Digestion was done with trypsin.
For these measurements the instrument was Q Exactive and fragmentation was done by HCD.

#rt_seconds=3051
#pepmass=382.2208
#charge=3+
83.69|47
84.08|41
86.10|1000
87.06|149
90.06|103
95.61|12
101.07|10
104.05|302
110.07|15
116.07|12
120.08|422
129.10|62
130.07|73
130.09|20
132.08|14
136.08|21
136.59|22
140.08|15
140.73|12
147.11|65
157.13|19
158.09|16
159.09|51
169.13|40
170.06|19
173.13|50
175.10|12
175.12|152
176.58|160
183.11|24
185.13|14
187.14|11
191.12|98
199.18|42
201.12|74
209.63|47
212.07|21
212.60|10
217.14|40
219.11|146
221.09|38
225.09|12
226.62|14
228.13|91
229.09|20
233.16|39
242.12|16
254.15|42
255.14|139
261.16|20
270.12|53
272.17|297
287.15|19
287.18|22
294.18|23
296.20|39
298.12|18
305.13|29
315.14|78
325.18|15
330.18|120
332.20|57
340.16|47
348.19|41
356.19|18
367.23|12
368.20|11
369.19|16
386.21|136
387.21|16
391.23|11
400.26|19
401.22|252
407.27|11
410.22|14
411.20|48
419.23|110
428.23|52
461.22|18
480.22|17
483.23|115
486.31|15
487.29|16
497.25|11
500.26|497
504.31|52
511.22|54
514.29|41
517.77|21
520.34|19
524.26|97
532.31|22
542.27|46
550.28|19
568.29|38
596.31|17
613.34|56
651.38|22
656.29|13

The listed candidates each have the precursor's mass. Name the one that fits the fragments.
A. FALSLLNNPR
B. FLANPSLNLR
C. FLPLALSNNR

The answer is A. Matches (b and y ions) = 10 for A, 3 for B and 2 for C.

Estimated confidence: 99%
Fragment matches:
* 86.10 = imm(L/I)
* 87.06 = imm(N)
* 120.08 = imm(F)
* 136.59 = y_2++
* 157.13 = internal AL-CO
* 158.09 = y_1-NH3
* 173.13 = internal LS-CO
* 175.12 = y_1
* 183.11 = internal LS-H2O
* 185.13 = internal AL
* 191.12 = a_2
* 201.12 = internal LS
* 219.11 = b_2
* 228.13 = internal LN
* 229.09 = internal NN
* 242.12 = y_4-NH3++
* 255.14 = y_2-NH3
* 272.17 = y_2
* 332.20 = b_3
* 369.19 = y_3-NH3
* 386.21 = y_3
* 391.23 = a_4
* 401.22 = b_4-H2O
* 419.23 = b_4
* 483.23 = y_4-NH3
* 500.26 = y_4
* 504.31 = a_5
* 532.31 = b_5
* 596.31 = y_5-NH3
* 613.34 = y_5